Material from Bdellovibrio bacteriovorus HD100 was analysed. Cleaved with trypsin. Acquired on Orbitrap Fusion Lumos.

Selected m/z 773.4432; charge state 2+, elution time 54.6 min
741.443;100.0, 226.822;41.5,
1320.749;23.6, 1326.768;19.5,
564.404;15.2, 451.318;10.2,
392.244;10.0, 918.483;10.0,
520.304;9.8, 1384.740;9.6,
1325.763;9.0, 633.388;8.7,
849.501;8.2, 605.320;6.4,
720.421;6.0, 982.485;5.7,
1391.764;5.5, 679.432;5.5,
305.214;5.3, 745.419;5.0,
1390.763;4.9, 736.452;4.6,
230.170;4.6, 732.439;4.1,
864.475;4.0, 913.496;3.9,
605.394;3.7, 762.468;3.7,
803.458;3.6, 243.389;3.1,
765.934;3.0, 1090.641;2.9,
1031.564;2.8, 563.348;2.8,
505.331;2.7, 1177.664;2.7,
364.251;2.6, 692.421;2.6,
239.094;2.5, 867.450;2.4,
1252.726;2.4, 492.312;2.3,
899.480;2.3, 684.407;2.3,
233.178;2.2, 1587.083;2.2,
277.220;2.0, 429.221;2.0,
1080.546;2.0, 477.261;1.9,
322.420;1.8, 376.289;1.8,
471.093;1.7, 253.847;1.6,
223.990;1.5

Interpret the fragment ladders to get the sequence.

Precursor record: m/z 773.4432 | charge 2+ | neutral mass 1544.872 Da.

From the C-terminus, the y series, with water plus one proton (19.018) as its origin:
y1 451.318: +432.300 = K(+304.21)
y2 564.404: +113.086 = L/I
y3 679.432: +115.028 = D
y5 913.496: +234.064 = tentatively C + M, or M(+15.99) + S, order unknown
Whole peptide (MH+) minus the last y ion: 632.38 = a gap, not read here

Reading the b ions from the N-terminus, with a proton (1.007) as the start:
b1 392.244: +391.237 = S with the terminal +304.21
b2 520.304: +128.060 = Q
b3 633.388: +113.084 = L/I
b4 720.421: +87.033 = S
b5 867.450: +147.029 = M(+15.99)
b6 982.485: +115.035 = D
From the final b ion to the whole peptide (MH+ minus water): 545.38 = tentatively K(+304.21) + L/I, order unknown

Record: peptide [TMTpro]-SQLSM[Oxidation]DLK[TMTpro], matched; mass 1544.873 Da, calculated. Caveat: nothing in these steps tells L from I.

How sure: 99%
Peaks accounted for: cleaved tag 305.214 | a1 364.251 | b1 392.244 | y1 451.318 | a2 492.312 | b2 520.304 | y2 564.404 | a3 605.394 | b3 633.388 | y3 679.432 | a4 692.421 | b4 720.421 | precursor-CH4SO++ 741.443 | y4-CH4SO 762.468 | b5-CH4SO 803.458 | y5-CH4SO 849.501 | b5 867.450 | y5 913.496 | b6-CH4SO 918.483 | b6 982.485 | b7-CH4SO 1031.564 | y7-CH4SO 1090.641